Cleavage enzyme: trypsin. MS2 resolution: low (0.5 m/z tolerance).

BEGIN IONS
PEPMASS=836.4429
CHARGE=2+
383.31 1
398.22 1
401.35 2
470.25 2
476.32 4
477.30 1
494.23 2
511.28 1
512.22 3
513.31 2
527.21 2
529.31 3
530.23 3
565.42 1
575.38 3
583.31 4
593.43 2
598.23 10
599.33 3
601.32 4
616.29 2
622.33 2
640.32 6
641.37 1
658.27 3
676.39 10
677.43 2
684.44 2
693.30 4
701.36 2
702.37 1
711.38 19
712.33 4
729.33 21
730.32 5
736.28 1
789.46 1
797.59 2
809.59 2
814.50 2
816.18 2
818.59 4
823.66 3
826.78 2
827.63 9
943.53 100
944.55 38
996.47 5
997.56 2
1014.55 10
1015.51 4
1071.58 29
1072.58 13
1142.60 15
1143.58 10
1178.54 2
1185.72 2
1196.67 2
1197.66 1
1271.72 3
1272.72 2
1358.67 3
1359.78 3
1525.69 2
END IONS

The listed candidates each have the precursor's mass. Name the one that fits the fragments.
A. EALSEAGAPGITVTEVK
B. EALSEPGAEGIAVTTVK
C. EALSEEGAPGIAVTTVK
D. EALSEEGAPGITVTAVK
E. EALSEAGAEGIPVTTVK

(A)

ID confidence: 99%
Marked peaks:
476.32: y4
477.30: y4+i
512.22: b5-18
530.23: b5
575.38: y5
583.31: b6-18
601.32: b6
640.32: b7-18
641.37: b7-18+i
658.27: b7
676.39: y6
677.43: y6+i
701.36: a8
711.38: b8-18
729.33: b8
730.32: b8+i
789.46: y7
827.63: precursor-18^2
943.53: y9
944.55: y9+i
996.47: b11
1014.55: y10
1015.51: y10+i
1071.58: y11
1072.58: y11+i
1142.60: y12
1143.58: y12+i
1178.54: b13-18
1196.67: b13
1197.66: b13+i
1271.72: y13
1272.72: y13+i
1358.67: y14
1359.78: y14+i